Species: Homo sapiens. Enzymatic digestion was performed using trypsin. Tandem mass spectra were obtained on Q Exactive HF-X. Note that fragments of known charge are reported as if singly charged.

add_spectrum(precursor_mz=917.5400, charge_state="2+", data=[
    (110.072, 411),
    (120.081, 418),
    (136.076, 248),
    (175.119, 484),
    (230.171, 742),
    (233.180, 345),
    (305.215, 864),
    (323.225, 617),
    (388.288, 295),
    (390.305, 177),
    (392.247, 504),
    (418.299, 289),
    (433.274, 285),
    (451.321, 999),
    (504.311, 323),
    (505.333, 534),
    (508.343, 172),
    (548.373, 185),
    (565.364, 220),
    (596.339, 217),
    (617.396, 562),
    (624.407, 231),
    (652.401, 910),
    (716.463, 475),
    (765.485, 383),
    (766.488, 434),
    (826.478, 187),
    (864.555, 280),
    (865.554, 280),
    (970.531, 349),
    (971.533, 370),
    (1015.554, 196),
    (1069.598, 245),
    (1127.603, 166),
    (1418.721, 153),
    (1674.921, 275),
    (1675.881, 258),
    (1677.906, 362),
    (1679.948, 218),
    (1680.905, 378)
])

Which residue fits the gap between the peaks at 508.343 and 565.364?
The peaks are 57.021 apart, matching glycine (G) with residue mass 57.021.

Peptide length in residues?
Number of residues: 13.

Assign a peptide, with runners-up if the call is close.
[+304.2071]-SLFLVGSGGFGGK[+304.2071]
ID confidence: 0.99

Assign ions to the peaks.
| m/z | ion |
|---|---|
| 120.08 | imm(F) |
| 305.22 | whole tag |
| 392.25 | b1 |
| 451.32 | y1 |
| 505.33 | b2 |
| 508.34 | y2 |
| 565.36 | y3 |
| 624.41 | a3 |
| 652.40 | b3 |
| 765.49 | b4 |
| 826.48 | y6 |
| 864.56 | b5 |
| 865.55 | b5 M+1 |
| 970.53 | y8 |
| 971.53 | y8 M+1 |
| 1069.60 | y9 |

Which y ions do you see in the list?
y1, y2, y3, y6, y8 and y9.

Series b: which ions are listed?
b1, b2, b3, b4 and b5.

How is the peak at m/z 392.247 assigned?
Ion b1 is the peak at m/z 392.247: the first residue (S), charge 1+.

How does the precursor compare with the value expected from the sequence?
The mass error is +0.5 ppm, as the calculated m/z is 917.5396.